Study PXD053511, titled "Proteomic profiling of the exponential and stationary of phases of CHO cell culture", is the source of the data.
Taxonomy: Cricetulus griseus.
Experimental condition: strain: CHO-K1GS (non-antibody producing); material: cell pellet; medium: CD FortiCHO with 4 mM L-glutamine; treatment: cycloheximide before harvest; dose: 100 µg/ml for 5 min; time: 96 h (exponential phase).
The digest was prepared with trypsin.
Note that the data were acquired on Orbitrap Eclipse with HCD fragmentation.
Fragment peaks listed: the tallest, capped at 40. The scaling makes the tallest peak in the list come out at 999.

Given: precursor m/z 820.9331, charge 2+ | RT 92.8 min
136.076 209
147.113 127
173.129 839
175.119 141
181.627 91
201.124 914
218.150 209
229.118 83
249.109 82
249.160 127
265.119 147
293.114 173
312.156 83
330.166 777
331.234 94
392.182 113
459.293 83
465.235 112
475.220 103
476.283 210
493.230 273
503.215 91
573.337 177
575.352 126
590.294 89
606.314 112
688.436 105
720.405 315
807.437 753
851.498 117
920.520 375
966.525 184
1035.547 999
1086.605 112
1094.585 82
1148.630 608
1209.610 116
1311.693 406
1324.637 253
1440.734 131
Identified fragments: 147.113 y1 +K, 218.150 y2 +A, 331.234 y3 +I, 459.293 y4 +Q, 573.337 y5 +N, 720.405 y6 +F, 807.437 y7 +S, 920.520 y8 +L, 1035.547 y9 +D, 1148.630 y10 +L, 1311.693 y11 +Y, 1440.734 y12 +E, 201.124 b2 +SL, 330.166 b3 +E, 493.230 b4 +Y, 606.314 b5 +L, 312.156 b3-H2O, 475.220 b4-H2O, 173.129 a2, 465.235 a4, 229.118 internal LD, 265.119 internal EY-CO, 293.114 internal EY, 392.182 internal YLD, 136.076 immonium Y
Potential peptides:
1. SLEYLDLSFNQIAK (99%)
Modifications: none | Calculated monoisotopic mass: 1639.8457 Da | Bonds covered: 12 of 13 | Measured neutral mass: 1639.852 Da
Looks chimeric with: FGIDDQDYLVSLTR [z=2] - 175.119 y1, 476.283 y4, 575.352 y5, 688.436 y6, 851.498 y7, 966.525 y8, 1094.585 y9, 1209.610 y10, 1324.637 y11